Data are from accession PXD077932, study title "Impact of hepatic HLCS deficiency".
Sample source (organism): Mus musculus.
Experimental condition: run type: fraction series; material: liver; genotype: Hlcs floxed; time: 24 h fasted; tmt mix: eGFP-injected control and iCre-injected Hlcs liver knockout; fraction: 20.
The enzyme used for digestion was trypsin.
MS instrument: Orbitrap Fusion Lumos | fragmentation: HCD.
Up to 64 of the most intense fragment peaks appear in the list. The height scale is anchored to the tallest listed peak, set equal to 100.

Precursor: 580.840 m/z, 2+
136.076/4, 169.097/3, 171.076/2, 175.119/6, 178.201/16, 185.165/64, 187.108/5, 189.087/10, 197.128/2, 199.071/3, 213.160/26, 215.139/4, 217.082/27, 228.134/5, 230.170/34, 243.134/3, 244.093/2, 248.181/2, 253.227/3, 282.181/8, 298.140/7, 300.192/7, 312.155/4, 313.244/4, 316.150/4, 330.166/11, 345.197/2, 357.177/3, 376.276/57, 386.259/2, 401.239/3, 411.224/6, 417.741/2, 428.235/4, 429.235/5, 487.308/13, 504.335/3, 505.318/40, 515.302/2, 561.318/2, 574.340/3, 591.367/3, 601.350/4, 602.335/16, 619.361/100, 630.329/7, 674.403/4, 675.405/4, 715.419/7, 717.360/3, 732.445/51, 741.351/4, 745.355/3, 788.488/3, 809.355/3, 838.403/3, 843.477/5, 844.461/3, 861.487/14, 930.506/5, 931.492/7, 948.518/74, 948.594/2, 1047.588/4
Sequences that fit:
  LVSELNEK(+229.16) (confidence 99%)
PTMs: a TMT 6/10/11-plex tag on K8
Chemical formula: C48[13C]4H90N11[15N]O17
Calculated mass: 1159.6651 Da
Matched intensity: 86%
Bonds covered: 7 of 7
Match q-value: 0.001
Protein match: Kinectin (Ktn1, Q61595)
Location: 461-468
Organism: Mus musculus
Precursor neutral mass: 1159.665 Da
Residues the ladder does not order: none
Identified fragments: 619.361: y3, 948.518: y6, 185.165: a2, 376.276: y1, 732.445: y4, 505.318: y2, 230.170: tag ion, 217.082: SE internal, 213.160: b2, 602.335: y3-NH3, 861.487: y5, 487.308: y2-H2O, 330.166: SEL internal, 189.087: SE-CO internal, 282.181: b3-H2O, 715.419: y4-NH3, 298.140: VSE-H2O internal, 931.492: y6-NH3, 300.192: b3, 411.224: b4-H2O, 930.506: y6-H2O, 228.134: LN internal, 187.108: VS internal, 843.477: y5-H2O, 429.235: b4, 601.350: y3-H2O, 1047.588: y7, 215.139: EL-CO internal, 312.155: SEL-H2O internal, 316.150: VSE internal, 199.071: SE-H2O internal, 844.461: y5-NH3, 169.097: VS-H2O internal, 243.134: EL internal, 357.177: ELN internal, 401.239: a4, 244.093: NE internal